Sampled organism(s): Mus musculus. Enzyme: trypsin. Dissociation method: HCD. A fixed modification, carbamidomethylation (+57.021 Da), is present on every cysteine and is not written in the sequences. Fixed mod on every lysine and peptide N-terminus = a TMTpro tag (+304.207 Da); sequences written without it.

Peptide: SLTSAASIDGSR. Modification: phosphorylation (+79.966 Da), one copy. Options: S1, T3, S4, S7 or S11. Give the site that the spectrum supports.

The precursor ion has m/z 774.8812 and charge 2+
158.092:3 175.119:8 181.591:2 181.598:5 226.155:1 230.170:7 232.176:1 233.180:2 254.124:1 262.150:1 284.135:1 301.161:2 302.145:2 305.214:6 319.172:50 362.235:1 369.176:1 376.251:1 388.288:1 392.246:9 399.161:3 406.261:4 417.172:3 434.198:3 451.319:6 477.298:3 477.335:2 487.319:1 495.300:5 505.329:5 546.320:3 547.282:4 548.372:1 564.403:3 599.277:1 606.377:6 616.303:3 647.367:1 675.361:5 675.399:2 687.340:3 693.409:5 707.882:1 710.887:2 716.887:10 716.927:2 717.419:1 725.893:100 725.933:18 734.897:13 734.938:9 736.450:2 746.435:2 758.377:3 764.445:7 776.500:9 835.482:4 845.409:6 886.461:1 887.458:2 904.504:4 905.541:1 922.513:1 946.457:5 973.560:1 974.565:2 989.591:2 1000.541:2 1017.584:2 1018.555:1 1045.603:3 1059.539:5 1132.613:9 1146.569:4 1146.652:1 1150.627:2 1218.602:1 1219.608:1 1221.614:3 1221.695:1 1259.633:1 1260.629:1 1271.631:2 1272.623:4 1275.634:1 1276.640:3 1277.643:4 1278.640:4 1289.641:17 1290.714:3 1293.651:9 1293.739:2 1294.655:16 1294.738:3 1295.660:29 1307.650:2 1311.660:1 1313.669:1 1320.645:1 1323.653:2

The position is S7, as in SLTSAAS[Phospho]IDGSR. Ion evidence (b4 at 693.409, b5 at 764.445 and b6 at 835.482) fits S7, not S4. For b3 at 606.377, b4 at 693.409 and b5 at 764.445, S7 gives a match and placement on T3 gives none. The evidence from y3 at 319.172, y4 at 434.198 and y5 at 547.282 fits S7 and not S11.

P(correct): 99%
Labelled peaks: 725.893 -> parent-H3PO4^2, 319.172 -> y3, 1132.613 -> b9-H3PO4, 392.246 -> b1, 175.119 -> y1, 764.445 -> b5, 305.214 -> intact tag, 606.377 -> b3, 845.409 -> y9-H3PO4, 693.409 -> b4, 1059.539 -> y11-H3PO4, 946.457 -> y10-H3PO4, 505.329 -> b2, 547.282 -> y5, 904.504 -> b7-H3PO4, 835.482 -> b6, 687.340 -> y7-H3PO4, 434.198 -> y4, 158.092 -> y1-NH3, 758.377 -> y8-H3PO4, 417.172 -> y4-NH3, 616.303 -> y6-H3PO4, 302.145 -> y3-NH3, 301.161 -> y3-H2O, 675.399 -> b4-H2O, 477.335 -> a2, 746.435 -> b5-H2O, 736.450 -> a5, 1017.584 -> b8-H3PO4, 487.319 -> b2-H2O, 262.150 -> y2